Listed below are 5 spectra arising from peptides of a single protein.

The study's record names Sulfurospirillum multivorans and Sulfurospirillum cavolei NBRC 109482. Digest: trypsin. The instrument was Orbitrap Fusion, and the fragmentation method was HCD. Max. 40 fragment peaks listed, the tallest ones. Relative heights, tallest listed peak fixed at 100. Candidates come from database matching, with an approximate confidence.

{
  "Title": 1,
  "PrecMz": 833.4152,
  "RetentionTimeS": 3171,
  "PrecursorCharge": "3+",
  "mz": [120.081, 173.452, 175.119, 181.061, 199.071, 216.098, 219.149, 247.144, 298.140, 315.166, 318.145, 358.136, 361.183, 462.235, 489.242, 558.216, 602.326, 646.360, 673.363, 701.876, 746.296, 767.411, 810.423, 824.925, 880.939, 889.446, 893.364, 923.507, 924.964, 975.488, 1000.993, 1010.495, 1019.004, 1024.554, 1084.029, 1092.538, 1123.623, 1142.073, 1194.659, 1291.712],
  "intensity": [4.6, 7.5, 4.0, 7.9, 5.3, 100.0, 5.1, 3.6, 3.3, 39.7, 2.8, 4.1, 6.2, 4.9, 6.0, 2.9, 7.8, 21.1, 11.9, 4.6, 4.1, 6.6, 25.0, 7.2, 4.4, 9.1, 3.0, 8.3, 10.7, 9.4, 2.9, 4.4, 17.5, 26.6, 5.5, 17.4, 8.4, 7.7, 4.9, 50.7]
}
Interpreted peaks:
175.119 → y_1
361.183 → y_3
489.242 → y_4
602.326 → y_5
673.363 → y_6
810.423 → y_7
923.507 → y_8
1024.554 → y_9
1123.623 → y_10
1194.659 → y_11
1291.712 → y_12
646.360 → y_12++
767.411 → y_14++
824.925 → y_15++
889.446 → y_16++
924.964 → y_17++
975.488 → y_18++
1019.004 → y_19++
1092.538 → y_20++
1142.073 → y_21++
216.098 → b_2
315.166 → b_3
462.235 → b_4
701.876 → y_13-NH3++
880.939 → y_16-NH3++
1010.495 → y_19-NH3++
1084.029 → y_20-NH3++
199.071 → b_2-NH3
298.140 → b_3-NH3
219.149 → internal VF-CO
247.144 → internal VF
358.136 → internal DNQ
120.081 → imm. F
Suggested sequence: SQVFSTAEDNQPAVTIHALQGER
Match probability: 99%

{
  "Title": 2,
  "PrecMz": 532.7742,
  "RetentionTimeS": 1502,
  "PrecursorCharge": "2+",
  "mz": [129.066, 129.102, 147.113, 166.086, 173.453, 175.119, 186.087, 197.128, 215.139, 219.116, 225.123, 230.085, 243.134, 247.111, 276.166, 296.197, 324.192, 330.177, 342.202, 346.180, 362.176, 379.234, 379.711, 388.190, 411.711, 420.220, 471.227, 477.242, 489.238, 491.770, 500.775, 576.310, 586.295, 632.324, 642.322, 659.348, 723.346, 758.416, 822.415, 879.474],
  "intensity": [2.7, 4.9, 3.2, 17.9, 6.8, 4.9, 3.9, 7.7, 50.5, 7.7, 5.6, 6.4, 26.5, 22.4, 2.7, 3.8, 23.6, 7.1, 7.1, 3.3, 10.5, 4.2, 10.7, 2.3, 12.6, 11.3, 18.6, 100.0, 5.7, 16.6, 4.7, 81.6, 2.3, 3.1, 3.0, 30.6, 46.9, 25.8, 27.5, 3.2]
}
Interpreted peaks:
175.119 → y_1
276.166 → y_2
420.220 → y_4
477.242 → y_5
576.310 → y_6
723.346 → y_7
362.176 → y_7++
822.415 → y_8
411.711 → y_8++
243.134 → b_2
342.202 → b_3
489.238 → b_4
659.348 → y_7-CH4SO
330.177 → y_7-CH4SO++
758.416 → y_8-CH4SO
379.711 → y_8-CH4SO++
225.123 → b_2-H2O
324.192 → b_3-H2O
471.227 → b_4-H2O
215.139 → a_2
500.775 → parent-CH4SO++
219.116 → internal VM[+15.9949]-CO
247.111 → internal VM[+15.9949]
346.180 → internal VM[+15.9949]V
Suggested sequence: EIVM[+15.9949]VGGSTR
Match probability: 99%

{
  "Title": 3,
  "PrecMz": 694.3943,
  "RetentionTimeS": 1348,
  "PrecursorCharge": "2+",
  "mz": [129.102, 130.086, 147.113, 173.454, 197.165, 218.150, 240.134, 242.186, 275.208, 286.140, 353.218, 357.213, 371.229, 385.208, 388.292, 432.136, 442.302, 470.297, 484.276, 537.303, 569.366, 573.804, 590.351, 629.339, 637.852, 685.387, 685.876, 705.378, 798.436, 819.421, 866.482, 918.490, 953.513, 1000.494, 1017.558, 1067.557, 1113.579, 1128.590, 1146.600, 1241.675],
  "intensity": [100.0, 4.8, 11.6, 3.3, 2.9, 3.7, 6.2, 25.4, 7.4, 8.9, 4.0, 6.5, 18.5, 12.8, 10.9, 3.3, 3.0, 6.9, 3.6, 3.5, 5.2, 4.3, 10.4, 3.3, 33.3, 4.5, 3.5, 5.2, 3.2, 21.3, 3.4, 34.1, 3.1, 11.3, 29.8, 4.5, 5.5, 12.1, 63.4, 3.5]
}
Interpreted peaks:
147.113 → y_1
275.208 → y_2
388.292 → y_3
590.351 → y_5
705.378 → y_6
819.421 → y_7
918.490 → y_8
1017.558 → y_9
1146.600 → y_10
573.804 → y_10++
637.852 → y_11++
242.186 → b_2
371.229 → b_3
470.297 → b_4
569.366 → b_5
798.436 → b_7
1000.494 → b_9
1113.579 → b_10
1241.675 → b_11
129.102 → y_1-H2O
130.086 → y_1-NH3
1128.590 → y_10-H2O
629.339 → y_11-NH3++
353.218 → b_3-H2O
442.302 → a_4
685.387 → parent-H2O++
685.876 → parent-NH3++
357.213 → internal KEV
432.136 → internal NDSD
Suggested sequence: IKEVVNDSDLKK
Match probability: 99%

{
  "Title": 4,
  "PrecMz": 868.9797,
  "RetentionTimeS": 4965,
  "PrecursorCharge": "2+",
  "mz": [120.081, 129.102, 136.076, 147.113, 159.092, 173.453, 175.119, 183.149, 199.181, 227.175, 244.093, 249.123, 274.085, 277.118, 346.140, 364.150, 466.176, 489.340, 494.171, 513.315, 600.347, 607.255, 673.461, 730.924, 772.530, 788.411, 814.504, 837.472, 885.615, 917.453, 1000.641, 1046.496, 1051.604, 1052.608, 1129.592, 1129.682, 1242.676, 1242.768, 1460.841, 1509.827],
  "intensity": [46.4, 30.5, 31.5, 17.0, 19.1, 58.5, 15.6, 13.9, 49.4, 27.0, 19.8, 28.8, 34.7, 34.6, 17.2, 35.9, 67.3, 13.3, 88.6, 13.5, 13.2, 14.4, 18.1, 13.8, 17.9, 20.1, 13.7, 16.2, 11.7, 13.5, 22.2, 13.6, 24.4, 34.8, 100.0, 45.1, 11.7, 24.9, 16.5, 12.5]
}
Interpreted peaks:
147.113 → y_1
489.340 → y_4
673.461 → y_6
772.530 → y_7
885.615 → y_8
1000.641 → y_9
1129.682 → y_10
1242.768 → y_11
1460.841 → y_13
730.924 → y_13++
277.118 → b_2
364.150 → b_3
129.102 → y_1-H2O
346.140 → b_3-H2O
1046.496 → b_9-H2O
249.123 → a_2
120.081 → imm. F
Suggested sequence: FESMIEDLVALTIKK
Match probability: 99%
Apparently also in the isolation window: VINYSEFEYNIWEEGMSGPAIR (3+, m/z 868.74): y_1 175.119, y_5 513.315, y_6 600.347, y_8 788.411, y_9 917.453

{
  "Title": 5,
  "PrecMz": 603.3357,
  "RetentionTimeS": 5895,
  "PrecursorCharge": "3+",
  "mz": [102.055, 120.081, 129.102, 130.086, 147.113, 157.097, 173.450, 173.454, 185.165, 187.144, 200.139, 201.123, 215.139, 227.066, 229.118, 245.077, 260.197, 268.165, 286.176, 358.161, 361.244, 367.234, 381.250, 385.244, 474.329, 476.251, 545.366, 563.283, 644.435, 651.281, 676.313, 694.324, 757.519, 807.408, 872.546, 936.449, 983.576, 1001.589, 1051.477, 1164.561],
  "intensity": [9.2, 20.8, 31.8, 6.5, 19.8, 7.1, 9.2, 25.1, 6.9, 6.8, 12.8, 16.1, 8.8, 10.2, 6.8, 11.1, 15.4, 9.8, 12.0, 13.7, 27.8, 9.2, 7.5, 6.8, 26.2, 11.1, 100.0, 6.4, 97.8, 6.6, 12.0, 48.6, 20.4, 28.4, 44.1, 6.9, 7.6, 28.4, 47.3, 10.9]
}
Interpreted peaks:
147.113 → y_1
260.197 → y_2
361.244 → y_3
474.329 → y_4
545.366 → y_5
644.435 → y_6
757.519 → y_7
872.546 → y_8
1001.589 → y_9
200.139 → b_2
476.251 → b_4
563.283 → b_5
694.324 → b_6
807.408 → b_7
936.449 → b_8
1051.477 → b_9
1164.561 → b_10
129.102 → y_1-H2O
130.086 → y_1-NH3
983.576 → y_9-H2O
676.313 → b_6-H2O
187.144 → internal LT-CO
201.123 → internal DL-CO
215.139 → internal LT
227.066 → internal ED-H2O
229.118 → internal DL
245.077 → internal ED
268.165 → internal ALT-H2O
286.176 → internal ALT
358.161 → internal IED
385.244 → internal VALT
102.055 → imm. E
120.081 → imm. F
Suggested sequence: AKFESMIEDLVALTIK
Match probability: 99%

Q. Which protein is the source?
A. Chaperone protein DnaK (dnaK, A0AA86AMD5, Sulfurospirillum multivorans).

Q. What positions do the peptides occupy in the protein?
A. AKFESMIEDLVALTIK (297-312), FESMIEDLVALTIKK (299-313), IKEVVNDSDLKK (314-325), EIVMVGGSTR (330-339), SQVFSTAEDNQPAVTIHALQGER (417-439).

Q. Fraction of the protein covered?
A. Covered: 62 of 628 residues = 10%.